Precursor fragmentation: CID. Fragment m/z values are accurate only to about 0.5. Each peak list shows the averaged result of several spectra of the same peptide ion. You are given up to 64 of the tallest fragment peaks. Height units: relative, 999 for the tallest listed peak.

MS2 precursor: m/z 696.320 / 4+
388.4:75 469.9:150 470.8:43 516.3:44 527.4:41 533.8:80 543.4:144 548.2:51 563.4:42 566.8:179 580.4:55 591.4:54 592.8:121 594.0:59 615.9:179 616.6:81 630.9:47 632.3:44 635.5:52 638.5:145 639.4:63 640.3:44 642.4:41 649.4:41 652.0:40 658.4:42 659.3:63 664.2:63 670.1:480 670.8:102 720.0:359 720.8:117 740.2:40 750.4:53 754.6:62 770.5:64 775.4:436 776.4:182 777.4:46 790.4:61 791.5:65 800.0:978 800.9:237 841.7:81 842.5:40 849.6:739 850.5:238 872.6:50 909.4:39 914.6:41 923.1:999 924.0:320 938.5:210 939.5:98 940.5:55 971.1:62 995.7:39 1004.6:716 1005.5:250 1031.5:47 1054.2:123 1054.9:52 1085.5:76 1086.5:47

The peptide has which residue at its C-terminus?
That is arginine (R).

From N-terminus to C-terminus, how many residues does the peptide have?
Residues: 22.

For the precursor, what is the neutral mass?
2781.251 Da. Working: subtract the proton mass 1.00728 from the m/z, then multiply by 4.

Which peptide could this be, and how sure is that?
HALPEQVYFVC(cam)YDEENAHLYER 0.99

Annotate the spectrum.
469.9 b(8)(2+)
543.4 b(9)(2+)
548.2 b(5)
566.8 y(13)(3+)
580.4 y(4)
592.8 b(10)(2+)
615.9 y(14)(3+)
638.5 y(10)(2+)
658.4 b(6)-H2O
659.3 b(6)-NH3
670.1 y(15)(3+)
720.0 y(11)(2+)
754.6 b(12)(2+)
775.4 b(7)
776.4 b(7) M+1
800.0 y(12)(2+)
849.6 y(13)(2+)
923.1 y(14)(2+)
938.5 b(8)
939.5 b(8) M+1
1004.6 y(15)(2+)
1031.5 y(8)
1054.2 y(16)(2+)
1085.5 b(9)
1086.5 b(9) M+1